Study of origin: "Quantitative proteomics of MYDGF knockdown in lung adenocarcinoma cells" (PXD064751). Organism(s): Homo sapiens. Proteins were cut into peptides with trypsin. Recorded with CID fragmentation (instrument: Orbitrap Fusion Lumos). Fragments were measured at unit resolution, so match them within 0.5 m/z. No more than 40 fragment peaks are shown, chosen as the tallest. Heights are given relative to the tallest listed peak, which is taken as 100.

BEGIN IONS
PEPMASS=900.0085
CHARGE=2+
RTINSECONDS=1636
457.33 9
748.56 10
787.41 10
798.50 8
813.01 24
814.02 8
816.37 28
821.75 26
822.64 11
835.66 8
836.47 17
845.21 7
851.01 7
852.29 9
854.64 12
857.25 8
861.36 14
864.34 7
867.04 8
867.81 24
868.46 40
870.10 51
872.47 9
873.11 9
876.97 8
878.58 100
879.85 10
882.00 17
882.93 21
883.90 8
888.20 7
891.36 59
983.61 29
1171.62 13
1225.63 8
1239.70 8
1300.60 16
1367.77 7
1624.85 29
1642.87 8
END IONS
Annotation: y6 = 816.37, y9 = 1171.62, y10 = 1300.60, b5 = 854.64, b6 = 983.61, b8 = 1239.70, b9 = 1367.77, b10 2+ = 748.56, b11 = 1624.85, b11 2+ = 813.01, b5-H2O = 836.47, precursor-H2O 2+ = 891.36
Likeliest peptide: [TMT6plex]-LREILEQQQQER
Est. probability: 99%
Alternatives: none found
Mods: a TMT 6/10/11-plex tag on the N-terminus
Share of listed intensity explained: 35%
Measured neutral mass: 1798.002 Da
Residues the ladder does not order: L1-R2